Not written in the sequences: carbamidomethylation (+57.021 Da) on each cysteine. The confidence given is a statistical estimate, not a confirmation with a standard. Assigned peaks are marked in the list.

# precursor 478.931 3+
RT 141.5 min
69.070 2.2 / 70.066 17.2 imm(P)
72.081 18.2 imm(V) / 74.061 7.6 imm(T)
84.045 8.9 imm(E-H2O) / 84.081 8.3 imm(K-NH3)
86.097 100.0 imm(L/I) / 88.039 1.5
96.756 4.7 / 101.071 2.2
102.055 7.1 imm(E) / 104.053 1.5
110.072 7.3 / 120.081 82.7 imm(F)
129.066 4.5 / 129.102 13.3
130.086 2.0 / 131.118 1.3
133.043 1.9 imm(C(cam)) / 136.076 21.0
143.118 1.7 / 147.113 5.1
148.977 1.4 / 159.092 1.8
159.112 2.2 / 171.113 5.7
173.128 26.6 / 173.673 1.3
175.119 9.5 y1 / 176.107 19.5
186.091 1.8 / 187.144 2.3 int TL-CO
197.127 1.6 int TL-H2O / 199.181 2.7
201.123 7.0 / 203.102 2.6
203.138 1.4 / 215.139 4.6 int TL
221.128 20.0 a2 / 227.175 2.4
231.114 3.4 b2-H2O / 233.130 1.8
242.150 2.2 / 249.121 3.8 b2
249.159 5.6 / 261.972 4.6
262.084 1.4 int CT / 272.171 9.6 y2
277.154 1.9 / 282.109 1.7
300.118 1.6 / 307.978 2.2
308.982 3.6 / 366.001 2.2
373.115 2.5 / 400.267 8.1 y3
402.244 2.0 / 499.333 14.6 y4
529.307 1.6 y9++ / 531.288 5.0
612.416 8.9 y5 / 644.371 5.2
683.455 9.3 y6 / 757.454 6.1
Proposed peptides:
1) FTECTLAIVKPR	0.99
Mods: only the fixed ones
Calculated monoisotopic mass: 1433.7701 Da
Protein: DM10 domain-containing protein (TRIADDRAFT_51403, B3RIX3)
Position in protein: 252-263
Stretches of unproven order: F1-T2, C4-L6

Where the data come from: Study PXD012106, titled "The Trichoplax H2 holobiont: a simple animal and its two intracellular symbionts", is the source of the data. Taxon: Trichoplax sp. H2. Sample details: material: whole animals. The enzyme used for digestion was trypsin. Instrument = Q Exactive; fragmentation = HCD.